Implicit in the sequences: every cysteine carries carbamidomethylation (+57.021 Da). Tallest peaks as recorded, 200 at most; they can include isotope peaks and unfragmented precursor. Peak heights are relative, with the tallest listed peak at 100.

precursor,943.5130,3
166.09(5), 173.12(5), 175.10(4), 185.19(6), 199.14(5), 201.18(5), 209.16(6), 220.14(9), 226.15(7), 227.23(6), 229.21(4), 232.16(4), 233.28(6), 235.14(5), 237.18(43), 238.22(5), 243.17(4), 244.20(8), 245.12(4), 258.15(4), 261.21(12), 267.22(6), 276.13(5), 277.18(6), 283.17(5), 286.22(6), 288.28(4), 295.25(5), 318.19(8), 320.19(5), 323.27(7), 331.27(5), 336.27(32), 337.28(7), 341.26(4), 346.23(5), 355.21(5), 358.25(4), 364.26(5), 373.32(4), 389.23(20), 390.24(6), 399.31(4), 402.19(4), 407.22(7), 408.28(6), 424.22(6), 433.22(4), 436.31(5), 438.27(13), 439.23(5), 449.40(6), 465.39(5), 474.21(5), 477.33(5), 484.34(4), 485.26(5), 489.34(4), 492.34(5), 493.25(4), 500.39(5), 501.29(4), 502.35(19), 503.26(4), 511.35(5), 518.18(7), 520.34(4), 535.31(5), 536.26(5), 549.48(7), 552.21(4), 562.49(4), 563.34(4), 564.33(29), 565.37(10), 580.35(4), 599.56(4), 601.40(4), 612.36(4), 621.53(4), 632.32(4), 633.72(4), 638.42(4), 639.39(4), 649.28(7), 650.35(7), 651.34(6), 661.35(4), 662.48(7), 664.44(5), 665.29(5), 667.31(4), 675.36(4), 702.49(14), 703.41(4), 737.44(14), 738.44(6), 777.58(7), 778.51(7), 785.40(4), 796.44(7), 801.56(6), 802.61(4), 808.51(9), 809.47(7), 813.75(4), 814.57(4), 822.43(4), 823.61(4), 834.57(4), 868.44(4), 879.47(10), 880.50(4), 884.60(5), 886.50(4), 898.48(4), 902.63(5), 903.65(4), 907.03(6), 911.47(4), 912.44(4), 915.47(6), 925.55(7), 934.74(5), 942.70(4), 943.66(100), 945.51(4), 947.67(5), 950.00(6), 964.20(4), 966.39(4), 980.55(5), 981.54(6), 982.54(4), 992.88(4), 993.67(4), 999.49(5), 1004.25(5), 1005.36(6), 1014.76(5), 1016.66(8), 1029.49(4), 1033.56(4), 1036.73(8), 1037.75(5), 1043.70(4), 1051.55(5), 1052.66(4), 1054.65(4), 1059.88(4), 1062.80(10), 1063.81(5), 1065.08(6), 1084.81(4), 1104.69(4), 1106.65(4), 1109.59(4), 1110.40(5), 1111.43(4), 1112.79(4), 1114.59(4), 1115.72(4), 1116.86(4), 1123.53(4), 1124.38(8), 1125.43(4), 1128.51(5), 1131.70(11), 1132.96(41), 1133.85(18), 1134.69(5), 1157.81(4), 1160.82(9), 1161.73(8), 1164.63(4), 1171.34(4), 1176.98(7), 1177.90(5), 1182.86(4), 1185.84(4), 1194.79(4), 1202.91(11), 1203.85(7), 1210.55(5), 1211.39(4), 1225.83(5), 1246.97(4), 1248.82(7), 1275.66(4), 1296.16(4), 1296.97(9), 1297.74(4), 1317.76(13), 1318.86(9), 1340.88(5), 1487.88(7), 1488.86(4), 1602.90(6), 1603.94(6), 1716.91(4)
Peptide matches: no reliable match
Neutral mass: 2827.517 Da

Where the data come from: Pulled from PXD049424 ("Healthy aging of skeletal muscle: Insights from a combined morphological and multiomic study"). Species of origin: Homo sapiens. Sample conditions: material: skeletal muscle biopsy; clinical group: healthy (no neuromuscular disorder); extract: whole tissue protein lysate, tryptic digest. The protease here was trypsin. Acquisition details: instrument Orbitrap Fusion Lumos, fragmentation HCD. Fragments were measured at unit resolution, so match them within 0.5 m/z.